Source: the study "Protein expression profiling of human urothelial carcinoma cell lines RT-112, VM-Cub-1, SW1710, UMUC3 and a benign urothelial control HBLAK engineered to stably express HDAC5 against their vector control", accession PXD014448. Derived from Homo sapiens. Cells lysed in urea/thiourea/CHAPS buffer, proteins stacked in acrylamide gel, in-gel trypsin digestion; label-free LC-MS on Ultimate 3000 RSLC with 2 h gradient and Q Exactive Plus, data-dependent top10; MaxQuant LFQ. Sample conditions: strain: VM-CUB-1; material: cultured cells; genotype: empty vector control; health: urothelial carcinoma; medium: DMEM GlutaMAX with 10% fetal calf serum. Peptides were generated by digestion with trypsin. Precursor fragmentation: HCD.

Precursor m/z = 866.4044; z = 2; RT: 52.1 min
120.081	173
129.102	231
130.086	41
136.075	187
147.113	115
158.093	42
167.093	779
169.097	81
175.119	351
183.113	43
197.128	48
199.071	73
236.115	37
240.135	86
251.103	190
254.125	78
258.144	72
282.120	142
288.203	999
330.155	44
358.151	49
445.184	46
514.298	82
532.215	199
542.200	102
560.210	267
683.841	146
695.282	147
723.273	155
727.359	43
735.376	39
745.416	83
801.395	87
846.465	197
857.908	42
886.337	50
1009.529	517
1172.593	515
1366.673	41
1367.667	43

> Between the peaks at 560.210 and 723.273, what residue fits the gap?
They sit 163.063 apart, and that matches tyrosine (Y) (residue mass 163.063).

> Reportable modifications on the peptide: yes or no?
Yep: carbamidomethylation on H4.

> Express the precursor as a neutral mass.
Neutral mass: 1730.794 Da; formula: (m/z − 1.00728) × 2.

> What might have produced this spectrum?
DYSH[Carbamidomethyl]YYTTIQDLR, 90%

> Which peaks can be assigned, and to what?
- 288.20: y2
- 1009.53: y8
- 1172.59: y9
- 175.12: y1
- 560.21: b4
- 532.22: a4
- 846.47: y7
- 251.10: a2
- 136.08: imm. Y
- 723.27: b5
- 695.28: a5
- 683.84: y10++
- 282.12: SH[Carbamidomethyl] internal
- 542.20: b4-H2O
- 745.42: y6
- 254.13: SH[Carbamidomethyl]-CO internal
- 886.34: b6
- 358.15: H[Carbamidomethyl]Y internal
- 445.18: YSH[Carbamidomethyl] internal
- 330.16: H[Carbamidomethyl]Y-CO internal
- 727.36: y11++
- 1367.67: y10 iso1
- 158.09: y1-NH3
- 1366.67: y10